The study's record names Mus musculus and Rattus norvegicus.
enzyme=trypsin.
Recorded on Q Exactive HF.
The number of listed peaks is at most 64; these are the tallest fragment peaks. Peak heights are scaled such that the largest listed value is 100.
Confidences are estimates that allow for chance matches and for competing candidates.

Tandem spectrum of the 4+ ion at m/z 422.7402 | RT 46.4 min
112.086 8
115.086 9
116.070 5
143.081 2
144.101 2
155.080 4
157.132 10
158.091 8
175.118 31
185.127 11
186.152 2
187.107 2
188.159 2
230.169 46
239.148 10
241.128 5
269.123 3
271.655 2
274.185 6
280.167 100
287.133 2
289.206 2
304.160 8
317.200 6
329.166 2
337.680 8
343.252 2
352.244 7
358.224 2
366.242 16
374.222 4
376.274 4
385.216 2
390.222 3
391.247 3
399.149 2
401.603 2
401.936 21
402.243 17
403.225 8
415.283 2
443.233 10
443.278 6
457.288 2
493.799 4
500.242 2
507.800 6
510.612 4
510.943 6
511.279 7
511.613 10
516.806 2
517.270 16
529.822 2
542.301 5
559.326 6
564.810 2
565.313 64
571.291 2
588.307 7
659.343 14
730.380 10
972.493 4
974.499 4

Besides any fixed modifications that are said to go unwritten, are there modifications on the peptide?
Yes, the peptide bears a TMT 6/10/11-plex tag on the N-terminus and a TMT 6/10/11-plex tag on K3.

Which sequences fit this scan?
(+229.16)-SGK(+229.16)PGEDVRER
Conf.: 99%

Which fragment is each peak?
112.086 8 imm(R-NH3)
115.086 9 none
116.070 5 none
143.081 2 none
144.101 2 none
155.080 4 internal PG
157.132 10 none
158.091 8 y1-NH3
175.118 31 y1
185.127 11 none
186.152 2 none
187.107 2 none
188.159 2 none
230.169 46 intact tag
239.148 10 none
241.128 5 none
269.123 3 none
271.655 2 y4-NH3 2+
274.185 6 none
280.167 100 y4 2+
287.133 2 y2-NH3
289.206 2 a1
304.160 8 y2
317.200 6 b1
329.166 2 y5-NH3 2+
337.680 8 y5 2+
343.252 2 none
352.244 7 none
358.224 2 none
366.242 16 b3 2+
374.222 4 b2
376.274 4 none
385.216 2 internal VRE
390.222 3 none
391.247 3 none
399.149 2 internal PGED
401.603 2 none
401.936 21 none
402.243 17 none
403.225 8 none
415.283 2 internal GK(+229.16)
443.233 10 y3-NH3
443.278 6 b5 2+
457.288 2 none
493.799 4 none
500.242 2 internal EDVR
507.800 6 b6 2+
510.612 4 none
510.943 6 none
511.279 7 none
511.613 10 none
516.806 2 none
517.270 16 none
529.822 2 none
542.301 5 y4-NH3
559.326 6 y4
564.810 2 none
565.313 64 b7 2+
571.291 2 none
588.307 7 none
659.343 14 none
730.380 10 none
972.493 4 none
974.499 4 none

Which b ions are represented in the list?
b1, b2, b3, b5, b6 and b7.

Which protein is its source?
Succinyl-CoA:3-ketoacid coenzyme A transferase 1, mitochondrial (Oxct1, B2GV06, Rattus norvegicus), residues 294 to 304.

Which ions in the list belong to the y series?
y1, y2, y4 and y5.